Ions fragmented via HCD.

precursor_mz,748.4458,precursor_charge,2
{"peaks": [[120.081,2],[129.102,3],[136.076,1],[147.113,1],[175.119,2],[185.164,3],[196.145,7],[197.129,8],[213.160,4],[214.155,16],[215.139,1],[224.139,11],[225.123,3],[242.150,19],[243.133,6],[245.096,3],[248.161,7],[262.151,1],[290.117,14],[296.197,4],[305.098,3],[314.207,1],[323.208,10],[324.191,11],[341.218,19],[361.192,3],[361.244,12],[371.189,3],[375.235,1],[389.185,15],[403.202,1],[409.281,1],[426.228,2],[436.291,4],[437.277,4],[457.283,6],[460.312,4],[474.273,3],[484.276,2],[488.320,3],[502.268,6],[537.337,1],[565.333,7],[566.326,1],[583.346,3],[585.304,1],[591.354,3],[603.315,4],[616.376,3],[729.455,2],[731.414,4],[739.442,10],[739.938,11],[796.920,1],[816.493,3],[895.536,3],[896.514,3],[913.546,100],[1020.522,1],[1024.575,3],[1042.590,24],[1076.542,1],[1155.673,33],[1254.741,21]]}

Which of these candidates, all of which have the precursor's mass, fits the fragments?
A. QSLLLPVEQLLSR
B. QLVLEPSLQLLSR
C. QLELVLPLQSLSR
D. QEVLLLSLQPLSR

Choice B, QLVLEPSLQLLSR.

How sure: 99%
Interpreted peaks: 175.119 y1, 185.164 internal LV-CO, 213.160 internal LV, 214.155 a2, 215.139 internal LE-CO, 224.139 b2-H2O, 225.123 b2-NH3, 242.150 b2, 243.133 internal LE, 262.151 y2, 296.197 internal LLS-H2O, 314.207 internal LLS, 323.208 b3-H2O, 324.191 b3-NH3, 341.218 b3, 375.235 y3, 436.291 b4-H2O, 437.277 b4-NH3, 488.320 y4, 565.333 b5-H2O, 583.346 b5, 616.376 y5, 729.455 y6, 739.442 p-H2O++, 739.938 p-NH3++, 816.493 y7, 895.536 y8-H2O, 896.514 y8-NH3, 913.546 y8, 1024.575 y9-H2O, 1042.590 y9, 1155.673 y10, 1254.741 y11